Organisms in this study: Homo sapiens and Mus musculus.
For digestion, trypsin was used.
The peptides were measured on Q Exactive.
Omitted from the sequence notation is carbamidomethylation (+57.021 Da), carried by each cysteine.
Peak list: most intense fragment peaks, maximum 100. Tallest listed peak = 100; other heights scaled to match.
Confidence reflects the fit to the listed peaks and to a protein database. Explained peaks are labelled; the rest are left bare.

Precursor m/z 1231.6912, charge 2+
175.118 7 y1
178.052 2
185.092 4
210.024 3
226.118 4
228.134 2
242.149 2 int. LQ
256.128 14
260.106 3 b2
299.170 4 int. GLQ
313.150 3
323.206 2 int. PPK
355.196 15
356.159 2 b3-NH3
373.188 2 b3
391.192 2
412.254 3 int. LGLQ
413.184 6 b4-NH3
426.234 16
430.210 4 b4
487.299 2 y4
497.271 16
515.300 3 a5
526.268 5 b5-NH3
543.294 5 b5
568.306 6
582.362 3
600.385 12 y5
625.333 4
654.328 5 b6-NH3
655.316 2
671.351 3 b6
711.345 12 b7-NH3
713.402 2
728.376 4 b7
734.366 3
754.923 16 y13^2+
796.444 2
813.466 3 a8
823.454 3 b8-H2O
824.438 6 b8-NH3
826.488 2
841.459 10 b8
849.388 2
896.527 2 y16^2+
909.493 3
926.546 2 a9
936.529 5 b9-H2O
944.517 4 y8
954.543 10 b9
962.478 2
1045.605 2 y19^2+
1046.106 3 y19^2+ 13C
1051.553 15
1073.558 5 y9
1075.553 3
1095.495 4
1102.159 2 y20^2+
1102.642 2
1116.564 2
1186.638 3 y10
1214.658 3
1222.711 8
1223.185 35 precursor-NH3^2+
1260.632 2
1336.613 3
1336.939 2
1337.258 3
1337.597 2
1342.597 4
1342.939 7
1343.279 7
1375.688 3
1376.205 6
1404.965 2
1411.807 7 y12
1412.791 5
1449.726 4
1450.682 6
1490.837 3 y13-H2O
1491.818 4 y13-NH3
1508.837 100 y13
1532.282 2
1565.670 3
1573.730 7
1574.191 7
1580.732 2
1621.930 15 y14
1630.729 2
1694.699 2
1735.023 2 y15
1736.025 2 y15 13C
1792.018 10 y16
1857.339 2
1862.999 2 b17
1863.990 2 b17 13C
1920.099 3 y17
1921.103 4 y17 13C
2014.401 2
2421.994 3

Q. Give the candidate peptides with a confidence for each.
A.
1. QMLGLQGLLPPKIETQDIQALR (prob. 99%)

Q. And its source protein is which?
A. NAD-dependent malic enzyme, mitochondrial (ME2, P23368, Homo sapiens), residues 46 to 67; it is shared, with other genes numbering 1.

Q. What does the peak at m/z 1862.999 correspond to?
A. The m/z 1862.999 peak is b17, meaning the first 17 residues (QMLGLQGLLPPKIETQD), charge 1+.

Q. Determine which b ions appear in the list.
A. b2, b3, b4, b5, b6, b7, b8, b9 and b17.